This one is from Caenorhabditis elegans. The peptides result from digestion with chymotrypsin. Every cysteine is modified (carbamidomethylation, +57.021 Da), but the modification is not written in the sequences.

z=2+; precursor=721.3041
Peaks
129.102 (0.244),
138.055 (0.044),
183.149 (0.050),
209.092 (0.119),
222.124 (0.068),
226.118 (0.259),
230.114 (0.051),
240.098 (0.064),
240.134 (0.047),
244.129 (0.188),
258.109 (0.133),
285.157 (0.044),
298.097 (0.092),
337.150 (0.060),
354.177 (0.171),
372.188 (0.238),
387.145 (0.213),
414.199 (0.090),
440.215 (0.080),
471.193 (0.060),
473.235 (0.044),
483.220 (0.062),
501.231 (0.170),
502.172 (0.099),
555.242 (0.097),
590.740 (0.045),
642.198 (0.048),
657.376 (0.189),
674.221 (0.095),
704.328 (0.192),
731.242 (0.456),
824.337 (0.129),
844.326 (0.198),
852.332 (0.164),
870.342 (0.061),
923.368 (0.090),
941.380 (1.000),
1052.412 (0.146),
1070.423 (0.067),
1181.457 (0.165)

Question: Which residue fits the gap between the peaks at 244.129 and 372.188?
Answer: Observed 128.059, residue mass 128.059, matched to glutamine (Q).

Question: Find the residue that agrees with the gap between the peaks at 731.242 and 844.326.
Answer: Here the gap is 113.084, a match for leucine or isoleucine (L/I) with its residue mass of 113.084.

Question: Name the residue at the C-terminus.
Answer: Alanine [A].

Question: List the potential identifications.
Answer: DKQEPLGGDDCHA
Confidence: very high
Next best: nothing close

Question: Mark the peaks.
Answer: 226.12 [b2-H2O], 230.11 [int QE-CO], 240.10 [int QE-H2O], 244.13 [b2], 258.11 [int QE], 298.10 [int CH], 354.18 [b3-H2O], 372.19 [b3], 387.15 [y3], 440.22 [int PLGGD], 471.19 [y9^2], 473.24 [a4], 483.22 [b4-H2O], 501.23 [b4], 502.17 [y4], 555.24 [int PLGGDD], 590.74 [y11-H2O^2], 674.22 [y6], 731.24 [y7], 844.33 [y8], 923.37 [y9-H2O], 941.38 [y9], 1052.41 [y10-H2O], 1070.42 [y10], 1181.46 [y11-NH3]

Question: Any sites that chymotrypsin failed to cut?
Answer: No cut occurred after L6, so the count is 1.

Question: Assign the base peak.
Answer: The peak at m/z 941.380 is assigned to y9, which represents the last 9 residues (PLGGDDCHA), charge 1+.

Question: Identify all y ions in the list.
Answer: y3, y4, y6, y7, y8, y9 and y10.

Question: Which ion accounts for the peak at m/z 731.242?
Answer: The signal at m/z 731.242 corresponds to y7, namely the last 7 residues (GGDDCHA), charge 1+.